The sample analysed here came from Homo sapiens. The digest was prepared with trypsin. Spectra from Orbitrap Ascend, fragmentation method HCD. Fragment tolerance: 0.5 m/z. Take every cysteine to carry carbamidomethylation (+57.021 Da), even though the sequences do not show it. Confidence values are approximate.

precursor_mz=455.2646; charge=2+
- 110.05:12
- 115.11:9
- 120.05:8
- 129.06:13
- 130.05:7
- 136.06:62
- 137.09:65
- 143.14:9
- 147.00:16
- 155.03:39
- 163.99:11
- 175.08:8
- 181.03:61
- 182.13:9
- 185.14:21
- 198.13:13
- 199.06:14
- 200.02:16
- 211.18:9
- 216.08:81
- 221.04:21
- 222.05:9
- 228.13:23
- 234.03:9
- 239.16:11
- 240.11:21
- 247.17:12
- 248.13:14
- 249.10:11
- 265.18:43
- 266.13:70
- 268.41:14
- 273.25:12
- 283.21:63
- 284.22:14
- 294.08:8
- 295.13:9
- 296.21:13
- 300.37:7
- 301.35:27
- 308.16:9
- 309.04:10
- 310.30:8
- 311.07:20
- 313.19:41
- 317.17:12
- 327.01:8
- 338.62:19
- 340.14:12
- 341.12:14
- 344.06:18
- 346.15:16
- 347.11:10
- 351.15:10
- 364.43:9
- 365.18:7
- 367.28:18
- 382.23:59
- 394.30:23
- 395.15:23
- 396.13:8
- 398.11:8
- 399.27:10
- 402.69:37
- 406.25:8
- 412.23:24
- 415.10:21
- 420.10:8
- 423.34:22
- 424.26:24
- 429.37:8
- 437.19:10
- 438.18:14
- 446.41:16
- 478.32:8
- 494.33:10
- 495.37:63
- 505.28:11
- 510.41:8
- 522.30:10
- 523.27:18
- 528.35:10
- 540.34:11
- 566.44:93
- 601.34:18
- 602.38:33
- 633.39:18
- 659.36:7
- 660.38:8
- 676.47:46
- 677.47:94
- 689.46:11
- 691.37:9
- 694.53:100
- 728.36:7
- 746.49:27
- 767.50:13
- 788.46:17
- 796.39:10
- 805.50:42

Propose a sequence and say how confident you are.
SQQALVQK(+8.01)
Confidence: very high, 99%
Alternative assignments: none in contention

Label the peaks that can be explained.
694.53  y6
566.44  y5
216.08  b2
137.09  y1-H2O
495.37  y4
283.21  y2
382.23  y3
265.18  y2-H2O
155.03  y1
446.41  precursor-H2O²⁺
199.06  b2-NH3
198.13  b2-H2O
528.35  b5
478.32  y4-NH3
398.11  b4-NH3
327.01  b3-NH3